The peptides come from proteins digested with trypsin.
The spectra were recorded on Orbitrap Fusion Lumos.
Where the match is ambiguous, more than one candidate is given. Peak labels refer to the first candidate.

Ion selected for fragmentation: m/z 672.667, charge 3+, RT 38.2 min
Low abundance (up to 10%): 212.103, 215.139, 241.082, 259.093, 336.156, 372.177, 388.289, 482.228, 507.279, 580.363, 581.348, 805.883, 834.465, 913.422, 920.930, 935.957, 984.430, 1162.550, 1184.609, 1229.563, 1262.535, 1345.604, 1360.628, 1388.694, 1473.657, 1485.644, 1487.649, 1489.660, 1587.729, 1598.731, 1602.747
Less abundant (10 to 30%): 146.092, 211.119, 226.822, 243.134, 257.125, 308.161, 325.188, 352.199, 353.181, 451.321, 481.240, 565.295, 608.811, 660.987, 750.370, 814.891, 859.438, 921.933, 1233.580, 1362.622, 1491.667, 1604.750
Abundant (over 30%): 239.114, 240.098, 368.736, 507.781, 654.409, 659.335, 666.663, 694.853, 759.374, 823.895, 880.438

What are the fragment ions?
451.321 y1
580.363 y2
368.736 y3 2+
507.781 y5 2+
565.295 y6 2+
608.811 y7 2+
659.335 y8 2+
1388.694 y9
694.853 y9 2+
759.374 y10 2+
823.895 y11 2+
880.438 y12 2+
257.125 b2
834.465 y4-NH3
750.370 y10-H2O 2+
814.891 y11-H2O 2+
935.957 y13-NH3 2+
239.114 b2-H2O
240.098 b2-NH3
352.199 b3-H2O
353.181 b3-NH3
481.240 b4-H2O
482.228 b4-NH3
984.430 b9-H2O
666.663 parent-H2O 3+
215.139 internal IE-CO
241.082 internal EE-H2O
243.134 internal IE
259.093 internal EE
372.177 internal IEE

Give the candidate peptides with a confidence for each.
- QQIEEATSDYDREK(tmtpro) (99%)